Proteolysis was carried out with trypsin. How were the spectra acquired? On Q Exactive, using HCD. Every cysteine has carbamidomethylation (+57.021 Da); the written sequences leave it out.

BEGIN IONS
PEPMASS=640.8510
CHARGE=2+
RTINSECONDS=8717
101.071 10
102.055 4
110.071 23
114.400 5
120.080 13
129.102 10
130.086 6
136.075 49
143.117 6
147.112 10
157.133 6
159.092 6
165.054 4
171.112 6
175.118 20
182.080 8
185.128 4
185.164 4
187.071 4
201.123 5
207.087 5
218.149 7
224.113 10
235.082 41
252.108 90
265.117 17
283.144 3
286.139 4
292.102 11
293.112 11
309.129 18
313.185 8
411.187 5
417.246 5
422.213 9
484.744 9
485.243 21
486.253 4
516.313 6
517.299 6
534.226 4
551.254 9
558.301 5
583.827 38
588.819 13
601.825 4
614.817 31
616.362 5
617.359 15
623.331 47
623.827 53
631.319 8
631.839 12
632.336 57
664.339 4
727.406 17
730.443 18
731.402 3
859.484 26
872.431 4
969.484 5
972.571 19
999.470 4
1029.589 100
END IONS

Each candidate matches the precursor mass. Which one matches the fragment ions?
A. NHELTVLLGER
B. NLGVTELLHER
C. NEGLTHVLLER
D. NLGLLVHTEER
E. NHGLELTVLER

Answer: E
The b and y ions that match come to 4 for A, 3 for B, 3 for C, 2 for D and 14 for E.

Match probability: 0.99
Ion assignments: imm. E at 102.055; imm. H at 110.071; int GL-CO at 143.117; int GL at 171.112; y1 at 175.118; int TV at 201.123; a2 at 224.113; b2-NH3 at 235.082; b2 at 252.108; b3-NH3 at 292.102; b3 at 309.129; y3 at 417.246; b4 at 422.213; y4 at 516.313; b5-NH3 at 534.226; b5 at 551.254; y10^2 at 583.827; y5 at 617.359; parent-H2O^2 at 631.839; parent-NH3^2 at 632.336; b6 at 664.339; y6 at 730.443; y7 at 859.484; y8 at 972.571; y9 at 1029.589